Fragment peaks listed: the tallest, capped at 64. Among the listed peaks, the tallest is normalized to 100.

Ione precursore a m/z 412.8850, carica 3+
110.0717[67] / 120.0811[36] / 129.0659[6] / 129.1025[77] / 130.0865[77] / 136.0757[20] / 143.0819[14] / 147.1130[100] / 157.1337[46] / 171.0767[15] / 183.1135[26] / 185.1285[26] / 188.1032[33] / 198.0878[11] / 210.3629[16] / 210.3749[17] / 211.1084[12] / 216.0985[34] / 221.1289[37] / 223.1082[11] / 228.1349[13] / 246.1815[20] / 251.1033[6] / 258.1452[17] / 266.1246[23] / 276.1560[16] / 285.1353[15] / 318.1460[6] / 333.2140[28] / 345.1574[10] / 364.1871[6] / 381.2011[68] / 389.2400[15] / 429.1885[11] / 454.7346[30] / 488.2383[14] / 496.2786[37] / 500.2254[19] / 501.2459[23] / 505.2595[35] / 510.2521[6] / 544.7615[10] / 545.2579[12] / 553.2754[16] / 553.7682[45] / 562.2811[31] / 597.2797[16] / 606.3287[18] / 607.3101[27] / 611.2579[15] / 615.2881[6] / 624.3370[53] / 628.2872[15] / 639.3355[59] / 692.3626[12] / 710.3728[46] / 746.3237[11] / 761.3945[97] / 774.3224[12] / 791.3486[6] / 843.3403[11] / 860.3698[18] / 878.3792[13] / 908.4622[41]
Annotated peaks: 110.0717 -> Imm-H, 120.0811 -> Imm-F, 129.1025 -> y1-H2O+, 130.0865 -> y1-NH3+, 136.0757 -> Imm-Y, 147.1130 -> y1+, 188.1032 -> internal-NT-CO, 198.0878 -> internal-NT-H2O, 211.1084 -> b2-NH3+, 216.0985 -> internal-NT, 223.1082 -> internal-YS-CO, 228.1349 -> b2+, 246.1815 -> y2+, 251.1033 -> internal-YS, 266.1246 -> internal-HQ, 285.1353 -> internal-FH, 333.2140 -> y3+, 381.2011 -> y6++, 429.1885 -> internal-HQY, 454.7346 -> y7++, 496.2786 -> y4+, 500.2254 -> internal-NTFH, 505.2595 -> y8++, 553.2754 -> y9-H2O++, 553.7682 -> y9-NH3++, 562.2811 -> y9++, 606.3287 -> y5-H2O+, 607.3101 -> y5-NH3+, 624.3370 -> y5+, 761.3945 -> y6+, 908.4622 -> y7+
Candidates, best first:
#1 INTFHQYSVK (0.99)
Theoretical neutral mass: 1235.6299 Da
Mass error: +2.7 ppm
Matched intensity: 66%
Organism: Homo sapiens
Residues the ladder does not order: none

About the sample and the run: This one is from Homo sapiens. The sample: material: stimulated saliva; extract: LysC and trypsin digest; method: nano-LC C18 reversed phase, Q Exactive HF, top12 DDA HCD. The fragmentation method was HCD.